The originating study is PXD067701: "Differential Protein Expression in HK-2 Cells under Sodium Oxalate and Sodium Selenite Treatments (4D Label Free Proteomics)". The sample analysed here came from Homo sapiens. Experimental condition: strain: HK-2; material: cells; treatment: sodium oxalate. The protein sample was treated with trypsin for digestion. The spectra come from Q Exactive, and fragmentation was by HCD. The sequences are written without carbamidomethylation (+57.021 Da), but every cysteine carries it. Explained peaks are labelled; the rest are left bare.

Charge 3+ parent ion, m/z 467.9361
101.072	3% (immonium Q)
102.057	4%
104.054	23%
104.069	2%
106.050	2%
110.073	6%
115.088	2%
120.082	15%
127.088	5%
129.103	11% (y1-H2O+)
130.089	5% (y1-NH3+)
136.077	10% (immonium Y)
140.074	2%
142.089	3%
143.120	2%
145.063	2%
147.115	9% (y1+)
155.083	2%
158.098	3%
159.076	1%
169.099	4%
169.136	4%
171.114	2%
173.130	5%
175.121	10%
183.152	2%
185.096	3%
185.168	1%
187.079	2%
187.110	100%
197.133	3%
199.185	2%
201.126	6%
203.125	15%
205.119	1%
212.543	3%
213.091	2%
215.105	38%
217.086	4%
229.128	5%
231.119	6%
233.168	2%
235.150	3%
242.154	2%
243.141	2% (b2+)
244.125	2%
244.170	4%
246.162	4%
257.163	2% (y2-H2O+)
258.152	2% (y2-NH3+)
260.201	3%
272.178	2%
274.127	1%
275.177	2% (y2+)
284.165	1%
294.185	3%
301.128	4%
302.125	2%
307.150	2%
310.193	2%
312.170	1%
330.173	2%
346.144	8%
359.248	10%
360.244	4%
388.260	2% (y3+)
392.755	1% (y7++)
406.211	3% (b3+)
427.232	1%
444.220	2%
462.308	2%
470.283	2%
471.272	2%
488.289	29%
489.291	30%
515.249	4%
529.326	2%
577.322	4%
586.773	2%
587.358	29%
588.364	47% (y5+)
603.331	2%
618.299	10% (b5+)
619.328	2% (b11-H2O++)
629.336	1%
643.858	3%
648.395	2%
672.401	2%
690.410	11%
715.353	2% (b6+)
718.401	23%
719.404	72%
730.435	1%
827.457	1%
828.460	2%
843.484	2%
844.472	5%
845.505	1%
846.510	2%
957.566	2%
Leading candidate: KNYPDPVSIIQK, 90%
PTMs: none | Precursor mass error: +14.3 ppm | Intensity explained: 16% | Cleavages seen: 8 of 11 | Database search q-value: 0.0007 | Taxon: Homo sapiens | Precursor neutral mass: 1400.786 Da